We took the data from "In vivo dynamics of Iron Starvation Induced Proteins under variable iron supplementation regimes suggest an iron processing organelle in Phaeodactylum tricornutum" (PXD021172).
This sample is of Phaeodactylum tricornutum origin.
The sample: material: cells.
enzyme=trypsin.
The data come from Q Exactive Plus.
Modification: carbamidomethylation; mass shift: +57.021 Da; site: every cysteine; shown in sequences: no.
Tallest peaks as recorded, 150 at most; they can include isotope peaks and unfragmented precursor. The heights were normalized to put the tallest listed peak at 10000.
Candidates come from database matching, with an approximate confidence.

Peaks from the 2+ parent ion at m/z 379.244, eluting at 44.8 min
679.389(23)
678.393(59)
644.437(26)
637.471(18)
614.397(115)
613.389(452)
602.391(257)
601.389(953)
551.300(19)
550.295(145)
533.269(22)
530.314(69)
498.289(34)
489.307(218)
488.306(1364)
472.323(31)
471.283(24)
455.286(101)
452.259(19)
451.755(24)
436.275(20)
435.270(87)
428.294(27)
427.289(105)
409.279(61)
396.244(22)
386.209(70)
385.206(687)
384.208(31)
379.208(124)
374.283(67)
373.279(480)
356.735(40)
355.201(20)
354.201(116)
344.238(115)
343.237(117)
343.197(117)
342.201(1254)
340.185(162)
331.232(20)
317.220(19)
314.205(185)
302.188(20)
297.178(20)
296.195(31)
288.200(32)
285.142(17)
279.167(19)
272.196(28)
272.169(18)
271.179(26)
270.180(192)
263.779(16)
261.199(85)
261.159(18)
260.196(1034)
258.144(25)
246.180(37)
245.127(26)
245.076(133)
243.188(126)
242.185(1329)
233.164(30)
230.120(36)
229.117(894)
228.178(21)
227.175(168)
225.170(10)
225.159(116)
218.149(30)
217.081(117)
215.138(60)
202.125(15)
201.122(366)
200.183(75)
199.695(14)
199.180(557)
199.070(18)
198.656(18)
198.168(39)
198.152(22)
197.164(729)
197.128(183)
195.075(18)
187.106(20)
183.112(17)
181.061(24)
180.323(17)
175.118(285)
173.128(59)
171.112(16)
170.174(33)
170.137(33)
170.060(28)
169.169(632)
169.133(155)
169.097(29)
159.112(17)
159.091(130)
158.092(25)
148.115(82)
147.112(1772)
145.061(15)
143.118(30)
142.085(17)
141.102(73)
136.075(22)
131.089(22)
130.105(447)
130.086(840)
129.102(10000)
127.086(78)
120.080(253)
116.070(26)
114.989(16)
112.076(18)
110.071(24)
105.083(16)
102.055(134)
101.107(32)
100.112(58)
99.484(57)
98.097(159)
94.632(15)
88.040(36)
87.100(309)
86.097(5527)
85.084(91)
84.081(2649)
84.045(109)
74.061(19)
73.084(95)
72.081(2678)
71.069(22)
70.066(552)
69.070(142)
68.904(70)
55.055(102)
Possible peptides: {"ALEALIK": "55%"}
Neutral mass: 756.473 Da
Fragment ions: 84.045: imm E-H2O, 84.081: imm K-NH3, 85.084: imm K-NH3 isotope, 86.097: imm L/I, 87.100: imm L/I isotope, 101.107: imm K, 102.055: imm E, 129.102: y1-H2O, 130.086: y1-NH3, 130.105: y1-H2O isotope, 131.089: y1-NH3 isotope, 147.112: y1, 148.115: y1 isotope, 242.185: y2-H2O, 243.188: y2-H2O isotope, 260.196: y2, 261.199: y2 isotope, 373.279: y3, 374.283: y3 isotope, 385.206: b4, 386.209: b4 isotope, 427.289: y4-NH3, 428.294: y4-NH3 isotope, 498.289: b5